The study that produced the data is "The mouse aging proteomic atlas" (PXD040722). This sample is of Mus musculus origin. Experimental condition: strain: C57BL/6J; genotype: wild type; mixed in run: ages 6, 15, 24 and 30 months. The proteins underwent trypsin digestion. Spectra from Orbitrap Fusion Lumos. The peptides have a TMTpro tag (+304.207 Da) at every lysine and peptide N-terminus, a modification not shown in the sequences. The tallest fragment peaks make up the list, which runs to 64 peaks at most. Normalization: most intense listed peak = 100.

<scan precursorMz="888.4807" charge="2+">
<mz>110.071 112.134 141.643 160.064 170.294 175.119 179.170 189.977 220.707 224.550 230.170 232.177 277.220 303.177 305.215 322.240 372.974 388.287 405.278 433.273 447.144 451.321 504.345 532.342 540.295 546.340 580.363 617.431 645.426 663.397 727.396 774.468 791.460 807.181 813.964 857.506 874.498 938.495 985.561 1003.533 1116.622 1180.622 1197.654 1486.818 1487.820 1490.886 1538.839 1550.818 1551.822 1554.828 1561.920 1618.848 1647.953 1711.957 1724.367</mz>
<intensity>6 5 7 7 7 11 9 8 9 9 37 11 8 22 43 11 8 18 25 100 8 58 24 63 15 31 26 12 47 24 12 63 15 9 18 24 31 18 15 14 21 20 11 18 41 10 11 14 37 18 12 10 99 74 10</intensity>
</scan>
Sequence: QVLEM(+15.99)QM(+15.99)EK
Reliability: confident, 99%
PTMs: oxidation on M5 and oxidation on M7 | Chemical formula: C63[13C]14H132N14[15N]4O24S2 | Theoretical neutral mass: 1774.9454 Da | Precursor mass error: +0.8 ppm | Cleavages seen: 7 of 8 | Measured neutral mass: 1774.947 Da | Residues the ladder does not order: M5-Q6
Identified fragments: y1 = 451.321, y2 = 580.363, y3 = 727.396, b1 = 433.273, b2 = 532.342, b3 = 645.426, b4 = 774.468, y3-CH4SO = 663.397, y4-CH4SO = 791.460, y5-CH4SO = 938.495, y7-CH4SO = 1180.622, b5-CH4SO = 857.506, b6-CH4SO = 985.561, a1 = 405.278, a2 = 504.345, a3 = 617.431, intact tag = 305.215